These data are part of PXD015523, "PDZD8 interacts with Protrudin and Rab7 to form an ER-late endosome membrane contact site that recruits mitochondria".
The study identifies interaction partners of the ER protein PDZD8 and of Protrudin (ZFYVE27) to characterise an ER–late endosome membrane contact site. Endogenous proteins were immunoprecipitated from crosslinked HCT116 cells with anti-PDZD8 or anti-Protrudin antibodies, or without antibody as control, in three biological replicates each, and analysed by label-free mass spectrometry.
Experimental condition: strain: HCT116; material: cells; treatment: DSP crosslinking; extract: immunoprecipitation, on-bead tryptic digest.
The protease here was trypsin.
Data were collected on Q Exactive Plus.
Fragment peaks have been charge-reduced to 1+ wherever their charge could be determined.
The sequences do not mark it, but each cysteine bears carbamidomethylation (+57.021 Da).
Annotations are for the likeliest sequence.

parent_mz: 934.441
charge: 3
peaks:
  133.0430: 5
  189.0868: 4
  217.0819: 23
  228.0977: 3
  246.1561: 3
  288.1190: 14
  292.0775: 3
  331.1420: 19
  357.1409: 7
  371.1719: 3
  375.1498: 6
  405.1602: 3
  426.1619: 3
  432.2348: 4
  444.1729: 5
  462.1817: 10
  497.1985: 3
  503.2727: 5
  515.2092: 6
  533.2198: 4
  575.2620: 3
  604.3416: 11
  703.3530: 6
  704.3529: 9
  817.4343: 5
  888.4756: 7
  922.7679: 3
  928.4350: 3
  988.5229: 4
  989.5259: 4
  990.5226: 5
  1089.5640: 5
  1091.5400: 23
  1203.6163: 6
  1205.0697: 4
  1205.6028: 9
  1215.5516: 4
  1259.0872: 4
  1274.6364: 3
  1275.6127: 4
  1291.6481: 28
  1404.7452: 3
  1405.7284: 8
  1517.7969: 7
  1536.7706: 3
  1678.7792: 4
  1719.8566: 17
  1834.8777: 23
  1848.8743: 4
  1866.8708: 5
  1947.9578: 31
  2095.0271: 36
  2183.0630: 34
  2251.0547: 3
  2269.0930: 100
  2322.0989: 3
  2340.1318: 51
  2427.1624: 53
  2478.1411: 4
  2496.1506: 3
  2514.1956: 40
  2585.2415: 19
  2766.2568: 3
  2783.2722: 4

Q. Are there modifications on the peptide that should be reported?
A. No, none.

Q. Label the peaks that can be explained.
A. 189.0868 is a2, 217.0819 is b2, 288.1190 is b3, 357.1409 is b4-18, 375.1498 is b4, 444.1729 is b5-18, 462.1817 is b5, 515.2092 is b6-18, 533.2198 is b6, 604.3416 is y6, 928.4350 is p-18^3, 990.5226 is y10, 1091.5400 is y20^2, 1205.0697 is y23-18^2, 1517.7969 is y14, 1719.8566 is y16, 1834.8777 is y17, 1947.9578 is y18, 2095.0271 is y19, 2269.0930 is y21, 2340.1318 is y22, 2427.1624 is y23, 2514.1956 is y24, 2585.2415 is y25

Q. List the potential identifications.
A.
1. TDASSASSFLDSDELERTGIDLGTTGR, 0.99